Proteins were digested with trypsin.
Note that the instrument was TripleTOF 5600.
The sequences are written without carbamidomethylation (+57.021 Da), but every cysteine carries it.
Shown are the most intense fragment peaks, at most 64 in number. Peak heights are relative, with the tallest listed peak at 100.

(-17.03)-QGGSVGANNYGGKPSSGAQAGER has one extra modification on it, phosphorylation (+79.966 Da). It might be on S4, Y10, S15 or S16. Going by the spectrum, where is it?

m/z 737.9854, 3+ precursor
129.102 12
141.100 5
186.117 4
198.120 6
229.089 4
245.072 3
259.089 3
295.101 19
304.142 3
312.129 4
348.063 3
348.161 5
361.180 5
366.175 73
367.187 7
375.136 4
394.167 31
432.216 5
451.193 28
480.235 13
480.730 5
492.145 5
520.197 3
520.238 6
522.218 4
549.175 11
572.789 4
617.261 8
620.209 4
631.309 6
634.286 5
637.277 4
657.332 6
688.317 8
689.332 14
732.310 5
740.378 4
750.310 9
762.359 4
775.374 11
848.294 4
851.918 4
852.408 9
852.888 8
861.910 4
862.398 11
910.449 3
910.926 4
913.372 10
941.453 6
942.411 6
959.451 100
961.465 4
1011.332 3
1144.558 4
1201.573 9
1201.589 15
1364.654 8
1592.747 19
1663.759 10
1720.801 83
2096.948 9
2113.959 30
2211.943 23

The evidence from b6 at 549.175, y16 at 1592.747 and y18 at 1720.801 fits S4 and not Y10. Ion evidence (y10 at 959.451, y16 at 1592.747 and y18 at 1720.801) fits S4, not S15. The ions y10 at 959.451, y16 at 1592.747 and y18 at 1720.801 fit S4 and not S16. The site is S4, and the peptide is written (-17.03)-QGGS(+79.97)VGANNYGGKPSSGAQAGER.

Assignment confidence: 99%
Peak labels: 295.10 [b4-H3PO4] | 361.18 [y3] | 394.17 [b5-H3PO4] | 432.22 [y4] | 451.19 [b6-H3PO4] | 480.24 [y10++] | 492.15 [b5] | 549.18 [b6] | 572.79 [y12++] | 620.21 [b7] | 631.31 [y6] | 732.31 [precursor-NH3+++] | 750.31 [b9-H3PO4] | 775.37 [y8] | 848.29 [b9] | 862.40 [y9] | 910.45 [y19++] | 913.37 [b10-H3PO4] | 941.45 [y10-H2O] | 942.41 [y10-NH3] | 959.45 [y10] | 1144.56 [y12] | 1201.59 [y13] | 1364.65 [y14] | 1592.75 [y16] | 1663.76 [y17] | 1720.80 [y18] | 2211.94 [precursor]